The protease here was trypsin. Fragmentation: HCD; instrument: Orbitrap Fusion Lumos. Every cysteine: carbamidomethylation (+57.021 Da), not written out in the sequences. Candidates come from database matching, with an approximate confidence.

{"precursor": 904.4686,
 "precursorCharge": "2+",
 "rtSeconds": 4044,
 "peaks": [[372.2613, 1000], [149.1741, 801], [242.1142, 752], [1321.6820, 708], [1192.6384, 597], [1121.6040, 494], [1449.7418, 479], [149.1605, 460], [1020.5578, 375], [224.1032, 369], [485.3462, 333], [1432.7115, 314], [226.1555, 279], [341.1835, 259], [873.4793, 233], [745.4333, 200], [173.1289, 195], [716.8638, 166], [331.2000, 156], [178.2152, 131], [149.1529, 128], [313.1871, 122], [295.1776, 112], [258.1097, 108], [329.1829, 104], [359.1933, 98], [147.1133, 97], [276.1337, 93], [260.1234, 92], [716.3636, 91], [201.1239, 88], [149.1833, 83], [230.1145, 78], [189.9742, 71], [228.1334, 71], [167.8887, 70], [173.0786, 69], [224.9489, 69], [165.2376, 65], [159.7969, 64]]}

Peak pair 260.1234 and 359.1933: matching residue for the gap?
The spacing comes out at 99.0699. That corresponds to valine (V), residue mass 99.0684.

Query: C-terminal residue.
The residue is lysine (K).

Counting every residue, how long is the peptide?
It has 16 residues.

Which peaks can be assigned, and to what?
mz,ion
372.26,y3
242.11,b3-H2O
1321.68,y11
1192.64,y10
1121.60,y9
1449.74,y12
1020.56,y8
485.35,y4
1432.71,y12-NH3
226.16,int. PK
341.18,b4-H2O
873.48,y7
745.43,y6
173.13,int. TV-CO
716.86,y12-NH3²⁺
331.20,a4
258.11,int. QE
329.18,int. TVQ
359.19,b4
147.11,y1
276.13,int. FQ
260.12,b3
716.36,y12-H2O²⁺
201.12,int. TV
230.11,int. QE-CO
228.13,int. VQ

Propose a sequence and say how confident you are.
ASTVQEATFQMELPKK [almost certain]